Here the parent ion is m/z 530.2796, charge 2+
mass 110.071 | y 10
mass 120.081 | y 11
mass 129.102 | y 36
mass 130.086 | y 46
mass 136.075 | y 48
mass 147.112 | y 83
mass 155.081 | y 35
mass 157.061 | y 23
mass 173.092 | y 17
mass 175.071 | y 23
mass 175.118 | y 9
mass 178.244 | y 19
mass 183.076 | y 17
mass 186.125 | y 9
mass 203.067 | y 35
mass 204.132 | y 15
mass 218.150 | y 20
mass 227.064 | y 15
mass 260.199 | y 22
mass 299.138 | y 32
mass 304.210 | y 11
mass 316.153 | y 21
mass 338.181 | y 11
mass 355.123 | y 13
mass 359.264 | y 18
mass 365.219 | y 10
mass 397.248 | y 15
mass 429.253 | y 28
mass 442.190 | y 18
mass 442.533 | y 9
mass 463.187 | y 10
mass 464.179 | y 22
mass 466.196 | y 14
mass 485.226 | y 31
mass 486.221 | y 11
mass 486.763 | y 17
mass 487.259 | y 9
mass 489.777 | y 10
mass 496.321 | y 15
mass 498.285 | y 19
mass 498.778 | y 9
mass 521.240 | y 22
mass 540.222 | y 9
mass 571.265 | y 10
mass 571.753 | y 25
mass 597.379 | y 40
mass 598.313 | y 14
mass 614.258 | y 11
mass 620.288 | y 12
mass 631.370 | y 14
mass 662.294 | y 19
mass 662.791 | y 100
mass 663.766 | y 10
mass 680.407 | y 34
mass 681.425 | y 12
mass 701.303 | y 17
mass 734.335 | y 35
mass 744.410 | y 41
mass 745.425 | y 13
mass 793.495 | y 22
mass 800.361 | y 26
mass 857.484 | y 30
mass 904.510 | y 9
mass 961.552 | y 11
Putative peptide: SDLM[Oxidation]THVIK
Estimated confidence: high, 99%
Modified residues: oxidation on M4; Elemental formula: C45H78N12O15S; Precursor mass error: +1.5 ppm; Explained intensity: 45%; Bond coverage: 8 of 8
What each peak is:
147.112: y1+
260.199: y2+
359.264: y3+
496.321: y4+
597.379: y5+
744.410: y6+
857.484: y7+
429.253: y7++
486.763: y8++
203.067: b2+
316.153: b3+
463.187: b4+
701.303: b6+
800.361: b7+
129.102: y1-H2O+
130.086: y1-NH3+
680.407: y6-CH4SO+
793.495: y7-CH4SO+
397.248: y7-CH4SO++
175.071: a2+
498.285: parent-CH4SO++
338.181: internal-THV
110.071: H immonium

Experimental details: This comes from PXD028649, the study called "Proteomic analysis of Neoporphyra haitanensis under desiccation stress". Taxon: Pyropia haitanensis. Freeze-dried thalli lysed in SDT buffer, acetone-precipitated, trypsin-digested, desalted; peptides fractionated and analysed by nano-LC (Easy-nLC 1200, PepMap C18) MS/MS on an Orbitrap Fusion Lumos; label-free quantification. The sample: material: thalli; treatment: desiccation to 5% relative water content. The digestion used trypsin. The peptide ions were fragmented by HCD; the mass spectrometer was Orbitrap Fusion Lumos.